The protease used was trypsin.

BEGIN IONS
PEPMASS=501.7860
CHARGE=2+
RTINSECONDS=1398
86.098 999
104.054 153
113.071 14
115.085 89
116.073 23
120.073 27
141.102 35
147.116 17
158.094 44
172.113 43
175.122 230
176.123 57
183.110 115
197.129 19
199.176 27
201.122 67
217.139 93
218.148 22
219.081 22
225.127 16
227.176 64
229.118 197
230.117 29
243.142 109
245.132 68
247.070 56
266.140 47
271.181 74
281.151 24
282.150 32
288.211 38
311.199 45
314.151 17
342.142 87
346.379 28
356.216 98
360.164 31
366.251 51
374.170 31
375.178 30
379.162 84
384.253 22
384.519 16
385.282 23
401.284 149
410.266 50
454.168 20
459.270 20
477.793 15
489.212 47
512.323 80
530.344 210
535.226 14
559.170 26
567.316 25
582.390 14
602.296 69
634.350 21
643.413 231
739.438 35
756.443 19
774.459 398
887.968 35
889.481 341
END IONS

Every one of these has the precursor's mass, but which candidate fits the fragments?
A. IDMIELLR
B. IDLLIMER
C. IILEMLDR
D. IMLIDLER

The answer is A. A count of matched b and y ions gives 10 for A, 4 for B, 3 for C and 3 for D.

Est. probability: 99%
Annotation: 86.098 [imm L/I], 774.459 [y6+], 889.481 [y7+], 643.413 [y5+], 175.122 [y1+], 530.344 [y4+], 229.118 [b2+], 104.054 [imm M], 401.284 [y3+], 356.216 [int IEL], 217.139 [int MI-CO], 342.142 [b3-H2O+], 512.323 [y4-H2O+], 271.181 [y2-NH3+], 602.296 [b5+], 245.132 [int MI], 201.122 [a2+], 227.176 [int LL], 176.123 [y1+ iso1], 489.212 [int DMIE], 158.094 [y1-NH3+], 288.211 [y2+], 360.164 [b3+], 230.117 [b2+ iso1], 384.253 [y3-NH3+], 756.443 [y6-H2O+]